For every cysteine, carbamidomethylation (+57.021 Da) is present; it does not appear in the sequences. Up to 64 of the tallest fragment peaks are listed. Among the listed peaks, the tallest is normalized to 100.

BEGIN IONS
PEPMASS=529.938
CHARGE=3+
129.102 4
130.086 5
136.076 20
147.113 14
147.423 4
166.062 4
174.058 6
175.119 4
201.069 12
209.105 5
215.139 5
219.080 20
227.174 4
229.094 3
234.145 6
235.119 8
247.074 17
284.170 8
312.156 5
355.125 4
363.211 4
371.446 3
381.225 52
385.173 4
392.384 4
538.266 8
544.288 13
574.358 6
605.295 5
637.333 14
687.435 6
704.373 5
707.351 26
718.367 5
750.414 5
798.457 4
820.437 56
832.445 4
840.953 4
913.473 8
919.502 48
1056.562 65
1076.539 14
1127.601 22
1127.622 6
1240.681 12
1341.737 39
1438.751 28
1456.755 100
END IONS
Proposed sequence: MDTLAHVLYYPHK (confidence 99%)
Theoretical neutral mass: 1586.7915 Da; Bonds covered: 12 of 12; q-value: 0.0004; Stretches of unproven order: none
Annotated peaks: 129.10 = y1-H2O, 130.09 = y1-NH3, 136.08 = Y immonium, 147.11 = y1, 209.11 = AH internal, 215.14 = TL internal, 219.08 = a2, 235.12 = PH internal, 247.07 = b2, 284.17 = y2, 363.21 = y3-H2O, 381.23 = y3, 544.29 = y4, 707.35 = y5, 820.44 = y6, 919.50 = y7, 1056.56 = y8, 1127.60 = y9, 1240.68 = y10, 1341.74 = y11, 1438.75 = y12-H2O, 1456.76 = y12

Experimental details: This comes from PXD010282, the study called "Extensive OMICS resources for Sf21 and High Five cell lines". Species in the dataset: Spodoptera frugiperda and Trichoplusia ni. Sample conditions: strain: High Five; material: cells; extract: tryptic peptides, high pH reversed-phase prefractionated; method: MaxQuant Andromeda peak list, HCD FTMS. The digestion used trypsin. Multiply charged fragments may be listed at their singly charged m/z, since the data were charge-deconvoluted.